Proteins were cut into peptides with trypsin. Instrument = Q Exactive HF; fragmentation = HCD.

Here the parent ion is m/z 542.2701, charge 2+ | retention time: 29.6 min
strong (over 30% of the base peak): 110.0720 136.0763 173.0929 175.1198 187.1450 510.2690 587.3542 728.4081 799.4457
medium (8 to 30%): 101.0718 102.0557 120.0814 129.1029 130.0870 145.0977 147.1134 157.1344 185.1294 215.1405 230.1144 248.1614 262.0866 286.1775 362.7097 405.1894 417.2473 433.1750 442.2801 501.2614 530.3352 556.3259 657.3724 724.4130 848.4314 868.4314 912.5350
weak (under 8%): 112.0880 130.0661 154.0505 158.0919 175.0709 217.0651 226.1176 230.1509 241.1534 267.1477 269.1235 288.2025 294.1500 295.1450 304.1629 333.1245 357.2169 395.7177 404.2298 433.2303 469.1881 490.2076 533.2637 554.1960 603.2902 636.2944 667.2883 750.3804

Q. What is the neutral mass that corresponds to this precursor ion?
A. A neutral mass of 1082.526 Da follows from (m/z − 1.00728) × 2.

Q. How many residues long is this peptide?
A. Length: 9 residues.

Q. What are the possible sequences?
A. (-17.03)-QTM(+15.99)HGILER (prob. 99%)

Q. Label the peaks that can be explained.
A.
  175.12 y1
  304.16 y2
  417.25 y3
  530.34 y4
  587.35 y5
  724.41 y6
  362.71 y6(2+)
  667.29 b6
  158.09 y1-NH3
  490.21 b5-CH4SO
  603.29 b6-CH4SO
  510.27 precursor-CH4SO(2+)
  533.26 precursor-H2O(2+)
  101.07 imm(Q)
  102.06 imm(E)
  110.07 imm(H)
  112.09 imm(R-NH3)
Probable co-eluting peptide: TALAATNPAVR, 2+, precursor 542.81. Ions: b2 173.09, b3 286.18, b4 357.22, y4 442.28, y5 556.33, y6 657.37, y7 728.41, y8 799.45, y9 912.54